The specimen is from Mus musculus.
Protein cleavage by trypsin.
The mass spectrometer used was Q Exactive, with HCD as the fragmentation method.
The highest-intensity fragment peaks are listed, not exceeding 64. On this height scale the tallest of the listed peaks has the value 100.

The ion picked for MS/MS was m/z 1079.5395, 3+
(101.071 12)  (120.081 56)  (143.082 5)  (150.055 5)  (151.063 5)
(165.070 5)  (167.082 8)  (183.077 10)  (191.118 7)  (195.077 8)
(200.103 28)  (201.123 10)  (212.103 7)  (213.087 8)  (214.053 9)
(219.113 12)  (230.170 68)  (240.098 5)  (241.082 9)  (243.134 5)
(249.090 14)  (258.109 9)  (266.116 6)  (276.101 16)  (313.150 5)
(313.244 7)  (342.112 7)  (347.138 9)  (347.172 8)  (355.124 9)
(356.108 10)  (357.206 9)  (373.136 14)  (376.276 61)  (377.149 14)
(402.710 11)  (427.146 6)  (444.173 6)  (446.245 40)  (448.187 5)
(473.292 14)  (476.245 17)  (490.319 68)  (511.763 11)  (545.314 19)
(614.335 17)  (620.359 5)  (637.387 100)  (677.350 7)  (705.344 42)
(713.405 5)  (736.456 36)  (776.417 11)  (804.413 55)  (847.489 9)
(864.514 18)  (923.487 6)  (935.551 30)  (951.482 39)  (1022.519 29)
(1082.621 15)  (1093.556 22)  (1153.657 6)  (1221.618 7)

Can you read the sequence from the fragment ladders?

A neutral mass of 3235.597 Da follows from the precursor at m/z 1079.5395 with charge 3+.

y fragments, read from the C-terminus, starting with one water and one proton (19.018):
y1 376.276: +357.258 = K(+229.16)
y2 490.319: +114.043 = N
y3 637.387: +147.068 = F
y4 736.456: +99.069 = V
y5 864.514: +128.058 = Q
y6 935.551: +71.037 = A
y7 1082.621: +147.070 = F
y8 1153.657: +71.036 = A
From the last y ion to the intact peptide (MH+): 2082.95 = a gap (residues unknown)

Start at 1.007 (a proton) and follow the b series from the N-terminus:
b2 446.245: +445.238 = possibly D + T, or E + S, after taking off the terminal +229.16 (order not shown)
b3 545.314: +99.069 = V
b4 705.344: +160.030 = C(+57.02)
b5 804.413: +99.069 = V
b6 951.482: +147.069 = F
b7 1022.519: +71.037 = A
b8 1093.556: +71.037 = A
b9 1221.618: +128.062 = Q

Between the cleavages of b 1221.618 and y 1153.657, by the precursor mass: 862.34 = a gap (residues unknown)

Sequence with mass gaps: [445.238]VC(cam)VFAAQ[862.34]AFAQVFNK(tmt).

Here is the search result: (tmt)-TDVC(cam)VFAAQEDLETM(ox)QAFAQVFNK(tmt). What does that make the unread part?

(tmt)-TD accounts for the 445.238 gap (calc. 445.238).
EDLETM(ox)Q accounts for the 862.34 gap (calc. 862.338).
Peptide mass: 3235.594 Da (calculated).

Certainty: firm, 99%
Fragment annotation:
376.28	y1
490.32	y2
637.39	y3
736.46	y4
864.51	y5
935.55	y6
1082.62	y7
1153.66	y8
446.25	b2
545.31	b3
705.34	b4
804.41	b5
951.48	b6
1022.52	b7
1093.56	b8
1221.62	b9
473.29	y2-NH3
620.36	y3-NH3
847.49	y5-NH3
677.35	a4
776.42	a5
923.49	a6
143.08	internal AA
191.12	internal FA-CO
200.10	internal AQ
219.11	internal FA
240.10	internal QE-H2O
243.13	internal LE
249.09	internal TM(ox)
258.11	internal QE
276.10	internal M(ox)Q
347.14	internal M(ox)QA
347.17	internal QAF
355.12	internal QED-H2O
373.14	internal QED
377.15	internal TM(ox)Q
444.17	internal AQED
448.19	internal TM(ox)QA
101.07	imm(Q)
120.08	imm(F)
230.17	cleaved tag